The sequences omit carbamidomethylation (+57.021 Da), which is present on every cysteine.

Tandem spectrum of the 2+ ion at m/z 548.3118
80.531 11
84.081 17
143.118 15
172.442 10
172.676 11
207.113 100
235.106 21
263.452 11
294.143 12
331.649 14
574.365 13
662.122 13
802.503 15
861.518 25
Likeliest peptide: SFSSLASLRK
P(correct): 0.60
Runners-up: none in contention
Observed mass: 1094.609 Da
Assigned peaks: 84.081: immonium K-NH3 | 207.113: a2 | 235.106: b2 | 294.143: a3 | 574.365: y5 | 861.518: y8

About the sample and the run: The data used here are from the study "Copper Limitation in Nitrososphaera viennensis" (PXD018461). The analysed material came from Nitrososphaera viennensis EN76. Sample conditions: strain: EN76; material: cells; treatment: copper limitation (TETA chelator); time: 13 days; extract: TRIzol protein extract. The peptides result from digestion with trypsin. MS instrument: Q Exactive Plus. Charge deconvolution was applied to those fragments whose charge was readable.